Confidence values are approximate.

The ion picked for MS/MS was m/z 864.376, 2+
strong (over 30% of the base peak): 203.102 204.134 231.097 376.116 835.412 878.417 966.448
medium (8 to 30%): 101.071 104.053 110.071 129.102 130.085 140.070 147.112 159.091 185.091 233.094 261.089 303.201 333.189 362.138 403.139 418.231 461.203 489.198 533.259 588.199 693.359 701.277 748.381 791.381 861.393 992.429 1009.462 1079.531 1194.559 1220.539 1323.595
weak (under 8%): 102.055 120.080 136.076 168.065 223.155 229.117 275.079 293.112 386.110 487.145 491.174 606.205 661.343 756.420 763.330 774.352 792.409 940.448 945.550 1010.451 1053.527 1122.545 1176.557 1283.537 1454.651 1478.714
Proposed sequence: TEMEDLMSSK(carb)DDVGK (0.80); or something else (0.20)
Peak assignments: imm E at 102.055, imm M at 104.053, y1-H2O at 129.102, y1-NH3 at 130.085, y1 at 147.112, a2 at 203.102, y2 at 204.134, internal DL at 229.117, b2 at 231.097, internal EM-CO at 233.094, internal EM at 261.089, y3 at 303.201, b3 at 362.138, internal MED at 376.116, y4 at 418.231, internal MEDL at 489.198, b4 at 491.174, y5 at 533.259, b5-H2O at 588.199, b5 at 606.205, b6-H2O at 701.277, y7-NH3 at 774.352, y7 at 791.381, y8-NH3 at 861.393, y8 at 878.417, y9-NH3 at 992.429, y9 at 1009.462, y10 at 1122.545, y11-NH3 at 1220.539

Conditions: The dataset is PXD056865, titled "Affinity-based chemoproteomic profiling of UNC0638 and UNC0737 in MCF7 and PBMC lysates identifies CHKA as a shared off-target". The origin of the sample is Homo sapiens. Sample conditions: strain: peripheral blood mononuclear cells; material: whole cell lysate; extract: affinity pull-down on immobilised UNC0965 (biotinylated UNC0638). Protease: trypsin. Mass spectrometer used: Q Exactive. Where isotope peaks gave a fragment's charge, it was converted to its singly charged m/z.